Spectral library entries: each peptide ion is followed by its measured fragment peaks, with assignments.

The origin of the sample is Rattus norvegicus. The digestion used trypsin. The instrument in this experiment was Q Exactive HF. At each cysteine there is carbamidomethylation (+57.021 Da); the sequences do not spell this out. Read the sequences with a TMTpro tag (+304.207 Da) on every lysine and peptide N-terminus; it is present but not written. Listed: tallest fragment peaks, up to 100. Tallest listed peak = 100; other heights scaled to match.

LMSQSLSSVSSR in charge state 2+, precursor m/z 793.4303
110.071 11
115.087 2
136.076 1
143.081 1
158.092 2 y1-17
175.119 6 y1
230.170 4
232.177 1
233.180 2
267.109 1
305.214 4 intact tag
323.225 3
332.156 1 y3-17
349.183 1 y3
359.120 1
372.151 1
390.303 3 a1
418.298 7 b1
433.273 1
440.283 3
451.320 2
530.326 1
535.283 1 y5
549.339 3 b2
565.342 1
567.252 1
589.367 1
595.247 1
622.315 2 y6
636.369 3 b3
638.252 1
692.398 1
718.411 3
735.398 1 y7
764.429 2 b4
821.953 1
822.433 3 y8
833.448 3 b5-18
851.462 4 b5
920.468 2
950.489 2 y9
991.506 3
1037.522 6 y10
1051.578 1 b7
1104.590 2
1120.599 2 b8-18
1138.616 1 b8
1168.562 12 y11
1254.609 4
1257.620 6
1281.647 3
1321.617 1
1353.681 4
1356.691 4
1394.703 3
1398.715 2
1407.696 8
1410.708 10
1414.747 10
1424.715 60
1428.728 63
1435.707 1
1454.717 8
1478.745 3
1521.902 3
1555.843 2
1567.838 6
1571.860 2
1579.814 5
1582.825 7
1585.853 100 precursor
1739.949 17
1927.089 2
Chance of being right: 99%